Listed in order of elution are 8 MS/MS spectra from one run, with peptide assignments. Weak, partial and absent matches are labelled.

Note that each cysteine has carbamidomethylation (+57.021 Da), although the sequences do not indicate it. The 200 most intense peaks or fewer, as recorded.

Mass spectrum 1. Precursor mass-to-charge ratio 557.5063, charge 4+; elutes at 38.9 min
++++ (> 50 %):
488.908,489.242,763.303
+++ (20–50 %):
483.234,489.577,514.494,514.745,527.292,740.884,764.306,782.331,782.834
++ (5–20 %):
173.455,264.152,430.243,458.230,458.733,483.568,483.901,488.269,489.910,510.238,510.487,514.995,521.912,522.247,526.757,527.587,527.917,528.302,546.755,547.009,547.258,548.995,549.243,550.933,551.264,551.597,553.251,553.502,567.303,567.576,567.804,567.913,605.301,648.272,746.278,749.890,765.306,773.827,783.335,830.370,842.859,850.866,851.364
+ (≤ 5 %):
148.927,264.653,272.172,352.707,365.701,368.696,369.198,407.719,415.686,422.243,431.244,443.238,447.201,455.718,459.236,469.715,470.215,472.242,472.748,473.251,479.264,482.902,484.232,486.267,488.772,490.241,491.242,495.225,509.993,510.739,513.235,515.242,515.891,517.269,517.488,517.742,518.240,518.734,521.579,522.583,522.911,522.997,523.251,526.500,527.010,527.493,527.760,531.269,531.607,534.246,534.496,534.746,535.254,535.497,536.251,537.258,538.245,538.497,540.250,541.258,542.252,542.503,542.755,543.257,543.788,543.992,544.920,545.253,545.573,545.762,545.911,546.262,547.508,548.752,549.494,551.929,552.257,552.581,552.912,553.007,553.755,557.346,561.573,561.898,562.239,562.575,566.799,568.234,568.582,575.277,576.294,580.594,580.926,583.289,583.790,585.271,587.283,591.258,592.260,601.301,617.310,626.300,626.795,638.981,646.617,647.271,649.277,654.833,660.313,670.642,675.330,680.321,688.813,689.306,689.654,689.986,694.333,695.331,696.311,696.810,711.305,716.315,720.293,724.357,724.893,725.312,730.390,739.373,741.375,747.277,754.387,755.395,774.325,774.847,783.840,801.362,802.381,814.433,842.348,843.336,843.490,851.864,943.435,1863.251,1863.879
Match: (+43.01)-EFRGDDGRGGGSGGTNHPSAPR, very low
Labelled peaks: 272.172 y2, 430.243 y4, 527.292 y5, 264.152 y5++, 626.300 y14++, 488.908 y16+++, 514.494 y21++++, 648.272 b5, 763.303 b6, 725.312 b15++, 782.331 b16++, 850.866 b17++, 567.576 b17+++, 746.278 b6-NH3, 716.315 b15-H2O++, 773.827 b16-NH3++, 842.348 b17-NH3++, 553.007 p-H2O++++, 553.251 p-NH3++++, 264.653 y5++ isotope, 431.244 y4 isotope, 489.242 y16+++ isotope, 489.577 y16+++ 2nd isotope, 489.910 y16+++ 3rd isotope, 514.745 y21++++ isotope, 514.995 y21++++ 2nd isotope, 515.242 y21++++ 3rd isotope, 553.502 p-NH3++++ isotope, 553.755 p-NH3++++ 2nd isotope, 567.913 b17+++ isotope, 649.277 b5 isotope, 747.277 b6-NH3 isotope, 764.306 b6 isotope, 765.306 b6 2nd isotope, 774.325 b16-NH3++ isotope, 782.834 b16++ isotope, 783.335 b16++ 2nd isotope, 783.840 b16++ 3rd isotope, 851.364 b17++ isotope, 851.864 b17++ 2nd isotope

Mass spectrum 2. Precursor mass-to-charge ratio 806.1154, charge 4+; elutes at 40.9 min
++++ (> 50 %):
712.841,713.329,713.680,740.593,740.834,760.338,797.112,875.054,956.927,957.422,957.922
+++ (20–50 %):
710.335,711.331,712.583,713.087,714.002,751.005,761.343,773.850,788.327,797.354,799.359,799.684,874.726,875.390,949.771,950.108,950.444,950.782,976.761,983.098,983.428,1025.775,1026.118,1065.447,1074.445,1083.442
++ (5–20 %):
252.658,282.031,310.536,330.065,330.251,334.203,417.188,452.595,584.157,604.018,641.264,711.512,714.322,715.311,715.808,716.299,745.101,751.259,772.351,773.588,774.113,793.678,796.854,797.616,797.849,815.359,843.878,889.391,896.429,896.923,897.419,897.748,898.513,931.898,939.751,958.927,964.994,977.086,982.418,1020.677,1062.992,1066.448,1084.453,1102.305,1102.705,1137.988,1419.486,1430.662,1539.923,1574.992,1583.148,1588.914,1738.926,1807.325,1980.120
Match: EDEPKPEEEPKPEEKPEEGQEPEEEEK via the M+1 peak, fairly high
Mods: none; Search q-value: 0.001; From protein: Transcription elongation factor A protein-like 9 (Tceal9, Q9DD24); Species: Mus musculus
Labelled peaks: 760.338 y6, 889.391 y7, 1074.445 y9, 715.311 y12++, 843.878 y14++, 956.927 y16++, 713.329 y18+++, 799.359 y20+++, 874.726 y22+++, 949.771 y24+++, 712.583 y24++++, 1083.442 b9, 896.429 b15++, 982.418 b25+++, 1065.447 b9-H2O, 710.335 PKPEEE internal, 711.331 PKPEEE internal isotope, 712.841 y24++++ isotope, 713.087 y24++++ 2nd isotope, 715.808 y12++ isotope, 761.343 y6 isotope, 875.054 y22+++ isotope, 875.390 y22+++ 2nd isotope, 896.923 b15++ isotope, 897.419 b15++ 2nd isotope, 950.108 y24+++ isotope, 950.444 y24+++ 2nd isotope, 950.782 y24+++ 3rd isotope, 957.422 y16++ isotope, 957.922 y16++ 2nd isotope, 1066.448 b9-H2O isotope, 1084.453 b9 isotope

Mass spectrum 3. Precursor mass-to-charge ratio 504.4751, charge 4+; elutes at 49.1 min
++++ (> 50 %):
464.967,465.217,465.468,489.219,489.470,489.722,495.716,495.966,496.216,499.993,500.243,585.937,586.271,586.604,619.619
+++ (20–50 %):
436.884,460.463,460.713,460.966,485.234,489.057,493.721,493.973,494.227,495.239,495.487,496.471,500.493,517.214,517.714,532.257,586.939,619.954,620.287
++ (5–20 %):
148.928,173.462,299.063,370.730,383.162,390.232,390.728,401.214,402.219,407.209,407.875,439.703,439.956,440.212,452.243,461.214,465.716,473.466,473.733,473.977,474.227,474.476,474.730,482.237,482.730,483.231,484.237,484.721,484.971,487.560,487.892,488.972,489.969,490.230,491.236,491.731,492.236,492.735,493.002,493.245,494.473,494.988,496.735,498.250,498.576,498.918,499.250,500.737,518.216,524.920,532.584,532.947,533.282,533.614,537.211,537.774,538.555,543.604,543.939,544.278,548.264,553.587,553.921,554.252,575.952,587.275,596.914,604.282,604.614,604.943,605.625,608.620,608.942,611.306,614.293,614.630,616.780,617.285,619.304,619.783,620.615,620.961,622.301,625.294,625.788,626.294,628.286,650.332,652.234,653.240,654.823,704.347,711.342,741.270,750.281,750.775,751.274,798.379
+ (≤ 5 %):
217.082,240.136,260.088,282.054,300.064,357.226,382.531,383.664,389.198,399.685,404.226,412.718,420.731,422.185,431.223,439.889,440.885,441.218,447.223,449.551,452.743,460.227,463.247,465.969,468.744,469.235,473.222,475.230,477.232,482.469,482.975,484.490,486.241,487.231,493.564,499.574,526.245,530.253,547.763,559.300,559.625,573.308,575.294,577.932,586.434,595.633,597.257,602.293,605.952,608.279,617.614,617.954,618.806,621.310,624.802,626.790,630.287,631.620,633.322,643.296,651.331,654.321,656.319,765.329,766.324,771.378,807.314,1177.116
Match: unknown

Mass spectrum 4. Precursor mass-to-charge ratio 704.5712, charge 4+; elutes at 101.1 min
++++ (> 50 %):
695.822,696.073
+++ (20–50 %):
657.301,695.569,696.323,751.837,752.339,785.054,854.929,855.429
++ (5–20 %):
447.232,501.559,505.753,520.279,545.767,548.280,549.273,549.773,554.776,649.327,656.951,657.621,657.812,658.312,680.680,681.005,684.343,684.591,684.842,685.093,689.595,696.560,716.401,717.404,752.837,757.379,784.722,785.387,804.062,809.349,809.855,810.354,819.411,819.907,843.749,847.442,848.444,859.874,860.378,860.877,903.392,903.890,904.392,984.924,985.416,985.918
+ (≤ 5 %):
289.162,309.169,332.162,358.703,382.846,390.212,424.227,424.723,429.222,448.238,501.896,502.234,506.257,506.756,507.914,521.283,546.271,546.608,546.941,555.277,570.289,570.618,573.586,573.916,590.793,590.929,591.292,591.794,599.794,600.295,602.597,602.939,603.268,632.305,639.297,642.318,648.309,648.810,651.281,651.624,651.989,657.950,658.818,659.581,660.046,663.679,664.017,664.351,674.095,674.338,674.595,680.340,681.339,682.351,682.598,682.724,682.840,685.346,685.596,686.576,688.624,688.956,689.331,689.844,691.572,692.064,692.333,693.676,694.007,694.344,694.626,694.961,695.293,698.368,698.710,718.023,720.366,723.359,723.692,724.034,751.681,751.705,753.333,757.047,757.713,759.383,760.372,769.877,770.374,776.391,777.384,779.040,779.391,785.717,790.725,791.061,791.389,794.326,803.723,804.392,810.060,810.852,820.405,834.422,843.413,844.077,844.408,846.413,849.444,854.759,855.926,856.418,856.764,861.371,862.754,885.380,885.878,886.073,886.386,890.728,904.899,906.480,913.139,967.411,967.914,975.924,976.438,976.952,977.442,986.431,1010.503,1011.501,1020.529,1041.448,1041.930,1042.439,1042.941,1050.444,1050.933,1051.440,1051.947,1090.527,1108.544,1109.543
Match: KVEYPVMYSTDPENGHMFNCIQR, fairly high
Mods: only the fixed ones; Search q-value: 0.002; From protein: Glutathione S-transferase 3, mitochondrial (Mgst3, Q9CPU4); Species: Mus musculus
Labelled peaks: 751.837 y12++, 501.559 y12+++, 809.349 y13++, 859.874 y14++, 573.586 y14+++, 903.392 y15++, 602.597 y15+++, 984.924 y16++, 656.951 y16+++, 1050.444 y17++, 520.279 b4, 309.169 b5++, 716.401 b6, 358.703 b6++, 847.442 b7, 424.227 b7++, 1010.503 b8, 505.753 b8++, 549.273 b9++, 599.794 b10++, 657.301 b11++, 975.924 y16-H2O++, 1041.448 y17-H2O++, 1041.930 y17-NH3++, 590.793 b10-H2O++, 648.309 b11-H2O++, 501.896 y12+++ isotope, 502.234 y12+++ 2nd isotope, 506.257 b8++ isotope, 506.756 b8++ 2nd isotope, 521.283 b4 isotope, 549.773 b9++ isotope, 573.916 y14+++ isotope, 591.292 b10-H2O++ isotope, 591.794 b10-H2O++ 2nd isotope, 648.810 b11-H2O++ isotope, 717.404 b6 isotope, 752.339 y12++ isotope, 752.837 y12++ 2nd isotope, 753.333 y12++ 3rd isotope, 809.855 y13++ isotope, 810.354 y13++ 2nd isotope, 810.852 y13++ 3rd isotope, 848.444 b7 isotope, 849.444 b7 2nd isotope, 860.378 y14++ isotope, 860.877 y14++ 2nd isotope, 903.890 y15++ isotope, 904.392 y15++ 2nd isotope, 904.899 y15++ 3rd isotope, 1011.501 b8 isotope, 1042.439 y17-NH3++ isotope, 1042.941 y17-NH3++ 2nd isotope

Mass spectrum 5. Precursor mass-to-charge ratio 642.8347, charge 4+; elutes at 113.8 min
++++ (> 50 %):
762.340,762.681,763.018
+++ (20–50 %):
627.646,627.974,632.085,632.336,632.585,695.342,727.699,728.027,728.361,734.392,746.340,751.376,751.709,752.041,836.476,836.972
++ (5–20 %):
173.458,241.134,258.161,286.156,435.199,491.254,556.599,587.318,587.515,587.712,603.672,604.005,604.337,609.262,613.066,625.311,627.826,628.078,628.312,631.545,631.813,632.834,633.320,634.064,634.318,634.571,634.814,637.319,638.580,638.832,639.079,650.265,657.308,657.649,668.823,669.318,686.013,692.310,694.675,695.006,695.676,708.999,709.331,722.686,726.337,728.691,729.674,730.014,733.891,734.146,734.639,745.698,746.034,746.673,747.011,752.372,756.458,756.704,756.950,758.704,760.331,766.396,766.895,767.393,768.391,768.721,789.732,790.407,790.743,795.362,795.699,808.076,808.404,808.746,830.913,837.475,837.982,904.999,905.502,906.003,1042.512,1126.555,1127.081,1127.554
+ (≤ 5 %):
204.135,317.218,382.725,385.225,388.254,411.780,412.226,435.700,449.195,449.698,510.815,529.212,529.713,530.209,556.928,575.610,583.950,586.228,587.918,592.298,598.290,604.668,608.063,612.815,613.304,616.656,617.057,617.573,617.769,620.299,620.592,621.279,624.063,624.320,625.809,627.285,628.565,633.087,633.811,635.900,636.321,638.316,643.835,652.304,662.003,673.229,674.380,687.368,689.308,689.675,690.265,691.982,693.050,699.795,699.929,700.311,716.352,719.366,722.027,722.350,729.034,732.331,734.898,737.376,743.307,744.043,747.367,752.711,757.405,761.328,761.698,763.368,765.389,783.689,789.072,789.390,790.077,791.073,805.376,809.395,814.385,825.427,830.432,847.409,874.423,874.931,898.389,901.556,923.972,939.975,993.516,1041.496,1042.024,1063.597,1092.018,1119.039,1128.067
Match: unknown

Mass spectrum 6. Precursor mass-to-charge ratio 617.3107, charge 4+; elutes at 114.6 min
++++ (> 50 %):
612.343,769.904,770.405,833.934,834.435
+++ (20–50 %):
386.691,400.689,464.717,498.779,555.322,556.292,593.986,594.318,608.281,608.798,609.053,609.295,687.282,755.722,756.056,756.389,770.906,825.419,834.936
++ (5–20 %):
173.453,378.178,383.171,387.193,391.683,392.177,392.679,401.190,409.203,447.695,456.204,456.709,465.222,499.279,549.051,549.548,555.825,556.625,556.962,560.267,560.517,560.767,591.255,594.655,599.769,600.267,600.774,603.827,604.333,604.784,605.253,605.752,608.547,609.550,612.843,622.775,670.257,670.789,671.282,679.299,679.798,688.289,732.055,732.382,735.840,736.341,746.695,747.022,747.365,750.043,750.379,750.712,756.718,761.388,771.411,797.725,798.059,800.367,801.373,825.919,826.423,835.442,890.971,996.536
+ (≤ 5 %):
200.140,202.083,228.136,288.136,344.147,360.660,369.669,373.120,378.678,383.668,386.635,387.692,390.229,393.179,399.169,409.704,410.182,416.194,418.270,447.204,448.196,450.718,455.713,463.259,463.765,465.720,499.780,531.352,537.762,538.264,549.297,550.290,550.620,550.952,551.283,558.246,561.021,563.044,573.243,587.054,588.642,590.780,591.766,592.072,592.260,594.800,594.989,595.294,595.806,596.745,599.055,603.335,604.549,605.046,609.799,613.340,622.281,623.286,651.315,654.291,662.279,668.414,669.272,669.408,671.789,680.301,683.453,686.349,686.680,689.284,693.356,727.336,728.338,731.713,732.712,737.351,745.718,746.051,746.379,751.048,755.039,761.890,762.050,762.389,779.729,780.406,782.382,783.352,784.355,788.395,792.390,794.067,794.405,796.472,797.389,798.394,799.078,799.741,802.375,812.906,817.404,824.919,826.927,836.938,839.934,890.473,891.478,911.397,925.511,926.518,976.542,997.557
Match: SNAHYNLQN(-17.03)AFNLAEQHLGLTK, medium; SNAHYNLQNAFN(-17.03)LAEQHLGLTK, very low
Localization is not certain.
Labelled peaks, assuming the first: 418.270 y4, 531.352 y5, 668.414 y6, 796.472 y7, 925.511 y8, 463.259 y8++, 498.779 y9++, 555.322 y10++, 612.343 y11++, 769.904 y14++, 833.934 y15++, 556.292 y15+++, 890.473 y16++, 593.986 y16+++, 686.349 y18+++, 755.722 y20+++, 202.083 b2, 410.182 b4, 573.243 b5, 687.282 b6, 344.147 b6++, 800.367 b7, 400.689 b7++, 464.717 b8++, 622.281 b11++, 679.299 b12++, 735.840 b13++, 390.229 y7-NH3++, 603.335 y11-H2O++, 603.827 y11-NH3++, 761.388 y14-NH3++, 824.919 y15-H2O++, 825.419 y15-NH3++, 669.272 b6-H2O, 670.257 b6-NH3, 783.352 b7-NH3, 391.683 b7-H2O++, 392.177 b7-NH3++, 911.397 b8-NH3, 455.713 b8-H2O++, 456.204 b8-NH3++, 670.789 b12-NH3++, 727.336 b13-NH3++, 200.140 NL-CO internal, 228.136 NL internal, 392.679 b7-NH3++ isotope, 393.179 b7-NH3++ 2nd isotope, 401.190 b7++ isotope, 456.709 b8-NH3++ isotope, 463.765 y8++ isotope, 465.222 b8++ isotope, 465.720 b8++ 2nd isotope, 499.279 y9++ isotope, 499.780 y9++ 2nd isotope, 555.825 y10++ isotope, 556.625 y15+++ isotope, 556.962 y15+++ 2nd isotope, 594.318 y16+++ isotope, 594.655 y16+++ 2nd isotope, 594.989 y16+++ 3rd isotope, 604.333 y11-NH3++ isotope, 612.843 y11++ isotope, 613.340 y11++ 2nd isotope, 679.798 b12++ isotope, 680.301 b12++ 2nd isotope, 686.680 y18+++ isotope, 688.289 b6 isotope, 736.341 b13++ isotope, 756.056 y20+++ isotope, 756.389 y20+++ 2nd isotope, 756.718 y20+++ 3rd isotope, 761.890 y14-NH3++ isotope, 762.389 y14-NH3++ 2nd isotope, 770.405 y14++ isotope, 770.906 y14++ 2nd isotope, 771.411 y14++ 3rd isotope, 784.355 b7-NH3 isotope, 801.373 b7 isotope, 802.375 b7 2nd isotope, 825.919 y15-NH3++ isotope, 826.423 y15-NH3++ 2nd isotope, 826.927 y15-NH3++ 3rd isotope, 834.435 y15++ isotope, 834.936 y15++ 2nd isotope, 835.442 y15++ 3rd isotope, 890.971 y16++ isotope, 891.478 y16++ 2nd isotope, 926.518 y8 isotope

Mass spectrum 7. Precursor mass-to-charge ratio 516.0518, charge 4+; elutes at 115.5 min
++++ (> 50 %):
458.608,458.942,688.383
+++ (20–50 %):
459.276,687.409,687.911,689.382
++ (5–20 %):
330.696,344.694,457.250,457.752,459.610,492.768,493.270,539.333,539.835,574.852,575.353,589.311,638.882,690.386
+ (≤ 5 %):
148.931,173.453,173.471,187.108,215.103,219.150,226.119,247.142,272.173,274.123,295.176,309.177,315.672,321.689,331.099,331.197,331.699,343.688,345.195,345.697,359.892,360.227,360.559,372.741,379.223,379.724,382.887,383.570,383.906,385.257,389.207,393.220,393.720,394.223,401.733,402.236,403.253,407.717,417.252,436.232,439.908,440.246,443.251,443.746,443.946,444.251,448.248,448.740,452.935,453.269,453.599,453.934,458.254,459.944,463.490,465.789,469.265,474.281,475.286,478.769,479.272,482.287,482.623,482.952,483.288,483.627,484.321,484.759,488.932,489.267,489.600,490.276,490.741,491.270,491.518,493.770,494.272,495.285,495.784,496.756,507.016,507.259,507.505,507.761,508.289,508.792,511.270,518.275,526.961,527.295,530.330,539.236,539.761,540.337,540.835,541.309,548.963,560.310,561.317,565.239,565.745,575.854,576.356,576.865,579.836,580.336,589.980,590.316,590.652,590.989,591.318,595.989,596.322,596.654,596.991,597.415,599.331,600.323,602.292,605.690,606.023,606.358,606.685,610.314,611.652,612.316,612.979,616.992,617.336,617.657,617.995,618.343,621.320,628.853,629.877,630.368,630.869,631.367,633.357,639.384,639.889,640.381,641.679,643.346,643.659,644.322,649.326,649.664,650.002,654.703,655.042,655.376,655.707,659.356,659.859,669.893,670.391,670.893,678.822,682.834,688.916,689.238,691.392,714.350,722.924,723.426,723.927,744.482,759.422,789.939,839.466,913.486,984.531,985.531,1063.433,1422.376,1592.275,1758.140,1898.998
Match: VFRDVAPQAPVHFLVIPR, fairly high
Mods: none; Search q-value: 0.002; From protein: Adenosine 5'-monophosphoramidase HINT2 (Hint2, Q9D0S9); Species: Mus musculus
Labelled peaks: 272.173 y2, 385.257 y3, 484.321 y4, 597.415 y5, 744.482 y6, 372.741 y6++, 539.333 y9++, 359.892 y9+++, 574.852 y10++, 383.570 y10+++, 638.882 y11++, 687.409 y12++, 458.608 y12+++, 722.924 y13++, 482.287 y13+++, 605.690 y16+++, 654.703 y17+++, 247.142 b2, 518.275 b4, 617.336 b5, 309.177 b5++, 688.383 b6, 344.694 b6++, 393.220 b7++, 913.486 b8, 457.250 b8++, 984.531 b9, 492.768 b9++, 659.356 b12++, 439.908 b12+++, 488.932 b13+++, 630.368 y11-NH3++, 599.331 b5-H2O, 448.248 b8-H2O++, 448.740 b8-NH3++, 219.150 a2, 490.276 a4, 187.108 DV-CO internal, 215.103 DV internal, 226.119 PQ internal, 360.227 FLV internal, 345.195 b6++ isotope, 345.697 b6++ 2nd isotope, 383.906 y10+++ isotope, 393.720 b7++ isotope, 394.223 b7++ 2nd isotope, 440.246 b12+++ isotope, 457.752 b8++ isotope, 458.254 b8++ 2nd isotope, 458.942 y12+++ isotope, 459.276 y12+++ 2nd isotope, 459.610 y12+++ 3rd isotope, 482.623 y13+++ isotope, 489.267 b13+++ isotope, 489.600 b13+++ 2nd isotope, 493.270 b9++ isotope, 493.770 b9++ 2nd isotope, 494.272 b9++ 3rd isotope, 539.835 y9++ isotope, 540.337 y9++ 2nd isotope, 540.835 y9++ 3rd isotope, 575.353 y10++ isotope, 575.854 y10++ 2nd isotope, 576.356 y10++ 3rd isotope, 606.023 y16+++ isotope, 606.358 y16+++ 2nd isotope, 618.343 b5 isotope, 630.869 y11-NH3++ isotope, 631.367 y11-NH3++ 2nd isotope, 639.384 y11++ isotope, 639.889 y11++ 2nd isotope, 655.042 y17+++ isotope, 655.376 y17+++ 2nd isotope, 655.707 y17+++ 3rd isotope, 659.859 b12++ isotope, 687.911 y12++ isotope, 689.382 b6 isotope, 690.386 b6 2nd isotope, 691.392 b6 3rd isotope, 723.426 y13++ isotope, 723.927 y13++ 2nd isotope, 985.531 b9 isotope

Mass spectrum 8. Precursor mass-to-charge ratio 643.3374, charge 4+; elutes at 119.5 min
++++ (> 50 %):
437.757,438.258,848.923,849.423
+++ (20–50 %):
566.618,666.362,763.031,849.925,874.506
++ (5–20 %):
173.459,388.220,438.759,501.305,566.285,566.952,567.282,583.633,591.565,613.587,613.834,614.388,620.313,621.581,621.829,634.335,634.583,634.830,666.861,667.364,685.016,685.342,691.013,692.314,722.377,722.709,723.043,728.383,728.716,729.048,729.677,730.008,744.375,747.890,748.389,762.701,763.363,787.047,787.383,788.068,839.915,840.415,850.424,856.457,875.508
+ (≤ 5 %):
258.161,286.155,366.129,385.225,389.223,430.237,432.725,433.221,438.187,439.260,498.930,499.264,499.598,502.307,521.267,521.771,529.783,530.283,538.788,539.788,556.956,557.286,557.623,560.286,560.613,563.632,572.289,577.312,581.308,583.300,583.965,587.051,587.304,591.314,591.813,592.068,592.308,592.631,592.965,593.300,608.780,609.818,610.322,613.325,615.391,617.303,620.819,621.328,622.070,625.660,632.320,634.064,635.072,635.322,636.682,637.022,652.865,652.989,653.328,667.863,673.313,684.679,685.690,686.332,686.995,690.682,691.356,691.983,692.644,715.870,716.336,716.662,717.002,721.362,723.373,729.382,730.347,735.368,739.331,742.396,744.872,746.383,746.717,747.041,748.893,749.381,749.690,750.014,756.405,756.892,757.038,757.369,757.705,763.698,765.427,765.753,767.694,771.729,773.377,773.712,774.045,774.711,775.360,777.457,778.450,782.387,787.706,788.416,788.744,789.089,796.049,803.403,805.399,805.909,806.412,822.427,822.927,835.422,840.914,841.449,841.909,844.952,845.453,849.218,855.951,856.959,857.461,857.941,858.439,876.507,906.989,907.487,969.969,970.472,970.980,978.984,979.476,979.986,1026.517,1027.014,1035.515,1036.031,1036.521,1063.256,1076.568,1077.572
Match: HFILTHDPSLGIYN(+0.98)SPYIIPGSK, high
Mods: deamidation on N14; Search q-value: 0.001; From protein: D-amino-acid oxidase (Dao, P18894); Species: Mus musculus
Labelled peaks: 388.220 y4, 501.305 y5, 614.388 y6, 777.457 y7, 874.506 y8, 437.757 y8++, 1076.568 y10, 538.788 y10++, 620.313 y11++, 432.725 b7++, 581.308 b10++, 609.818 b11++, 666.362 b12++, 747.890 b13++, 498.930 b13+++, 805.399 b14++, 848.923 b15++, 566.285 b15+++, 978.984 b17++, 652.989 b17+++, 1035.515 b18++, 690.682 b18+++, 728.383 b19+++, 529.783 y10-H2O++, 844.952 y16-H2O++, 839.915 b15-H2O++, 840.415 b15-NH3++, 969.969 b17-H2O++, 1026.517 b18-H2O++, 366.129 YN(+0.98)S internal, 389.223 y4 isotope, 438.258 y8++ isotope, 438.759 y8++ 2nd isotope, 439.260 y8++ 3rd isotope, 499.264 b13+++ isotope, 499.598 b13+++ 2nd isotope, 502.307 y5 isotope, 530.283 y10-H2O++ isotope, 566.618 b15+++ isotope, 566.952 b15+++ 2nd isotope, 567.282 b15+++ 3rd isotope, 610.322 b11++ isotope, 615.391 y6 isotope, 620.819 y11++ isotope, 653.328 b17+++ isotope, 666.861 b12++ isotope, 667.364 b12++ 2nd isotope, 667.863 b12++ 3rd isotope, 691.013 b18+++ isotope, 728.716 b19+++ isotope, 729.048 b19+++ 2nd isotope, 729.382 b19+++ 3rd isotope, 748.389 b13++ isotope, 748.893 b13++ 2nd isotope, 840.914 b15-NH3++ isotope, 845.453 y16-H2O++ isotope, 849.423 b15++ isotope, 849.925 b15++ 2nd isotope, 850.424 b15++ 3rd isotope, 875.508 y8 isotope, 876.507 y8 2nd isotope, 970.472 b17-H2O++ isotope, 970.980 b17-H2O++ 2nd isotope, 1027.014 b18-H2O++ isotope, 1077.572 y10 isotope

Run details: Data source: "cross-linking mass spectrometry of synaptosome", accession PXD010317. The sample was obtained from Mus musculus. Synaptosomes/microsomes isolated by sucrose-gradient centrifugation, cross-linked with 1 mM DSSO, reduced, alkylated, Lys-C/trypsin digested, SCX fractionated; C18 reversed-phase LC on Orbitrap with CID-MS2-MS3-ETD-MS2 acquisition. Sample conditions: run type: fraction series; strain: C57BL/6; material: cerebellum; extract: synaptosome fraction; treatment: DSSO cross-linking; fraction: SCX fraction 19. Protease: trypsin. The measurements used LTQ Orbitrap Elite as the mass spectrometer and CID for fragmentation.